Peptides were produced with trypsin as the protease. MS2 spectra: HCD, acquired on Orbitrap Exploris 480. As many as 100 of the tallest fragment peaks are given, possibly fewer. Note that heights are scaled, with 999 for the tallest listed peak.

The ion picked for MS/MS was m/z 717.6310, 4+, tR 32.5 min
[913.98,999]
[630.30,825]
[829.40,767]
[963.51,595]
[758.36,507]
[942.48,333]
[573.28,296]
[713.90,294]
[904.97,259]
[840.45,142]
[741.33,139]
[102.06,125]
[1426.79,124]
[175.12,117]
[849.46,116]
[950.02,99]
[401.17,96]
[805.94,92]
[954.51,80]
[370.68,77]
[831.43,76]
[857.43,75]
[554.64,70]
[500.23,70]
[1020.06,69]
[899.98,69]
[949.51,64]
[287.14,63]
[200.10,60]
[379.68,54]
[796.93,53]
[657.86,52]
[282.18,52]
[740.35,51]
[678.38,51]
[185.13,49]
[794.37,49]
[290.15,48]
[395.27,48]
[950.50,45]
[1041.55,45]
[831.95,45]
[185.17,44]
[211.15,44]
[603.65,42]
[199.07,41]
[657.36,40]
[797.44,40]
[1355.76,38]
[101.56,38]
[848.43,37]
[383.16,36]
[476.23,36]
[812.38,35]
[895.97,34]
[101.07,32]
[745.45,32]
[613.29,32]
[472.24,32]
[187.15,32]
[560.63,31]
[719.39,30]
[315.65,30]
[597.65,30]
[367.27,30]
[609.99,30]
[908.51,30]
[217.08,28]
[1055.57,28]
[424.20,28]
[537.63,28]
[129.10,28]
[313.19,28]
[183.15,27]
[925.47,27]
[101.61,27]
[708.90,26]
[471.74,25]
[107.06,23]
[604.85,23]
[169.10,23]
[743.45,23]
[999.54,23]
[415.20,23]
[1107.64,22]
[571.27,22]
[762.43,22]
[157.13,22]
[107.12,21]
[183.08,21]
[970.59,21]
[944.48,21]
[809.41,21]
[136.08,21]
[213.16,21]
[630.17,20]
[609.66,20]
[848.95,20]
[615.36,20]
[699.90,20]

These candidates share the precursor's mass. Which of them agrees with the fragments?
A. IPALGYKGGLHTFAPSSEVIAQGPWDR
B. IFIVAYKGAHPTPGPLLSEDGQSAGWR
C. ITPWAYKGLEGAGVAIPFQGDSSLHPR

(A)
Matching b and y ions: 34 for A, 1 for B and 2 for C.

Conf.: very high
What each peak is:
* 913.98 = b18²⁺
* 630.30 = y5
* 829.40 = y7
* 963.51 = b19²⁺
* 758.36 = y6
* 942.48 = y8
* 573.28 = y4
* 713.90 = b14²⁺
* 904.97 = b18-H2O²⁺
* 741.33 = y6-NH3
* 102.06 = immonium E
* 1426.79 = b14
* 175.12 = y1
* 849.46 = b17²⁺
* 401.17 = PSSE internal
* 805.94 = b16²⁺
* 954.51 = b19-H2O²⁺
* 370.68 = y6-H2O²⁺
* 500.23 = PSSEV internal
* 1020.06 = b20²⁺
* 287.14 = y4²⁺
* 200.10 = AQ internal
* 379.68 = y6²⁺
* 282.18 = b3
* 740.35 = y6-H2O
* 678.38 = b13²⁺
* 185.13 = AL internal
* 290.15 = y2
* 395.27 = b4
* 1041.55 = y9
* 185.17 = VI-CO internal
* 211.15 = b2
* 199.07 = SE-H2O internal
* 1355.76 = b13
* 476.23 = y3
* 101.07 = immonium Q
* 315.65 = y5²⁺
* 367.27 = a4
* 609.99 = b18³⁺ 13C
* 217.08 = SE internal
* 1055.57 = b21²⁺
* 537.63 = b16³⁺
* 313.19 = IAQ internal
* 183.15 = a2
* 471.74 = y8²⁺
* 604.85 = b12²⁺
* 169.10 = PA internal
* 743.45 = b7
* 415.20 = y7²⁺
* 1107.64 = b11
* 762.43 = b15²⁺
* 157.13 = AL-CO internal
* 136.08 = immonium Y
* 213.16 = VI internal
* 609.66 = b18³⁺
* 615.36 = b6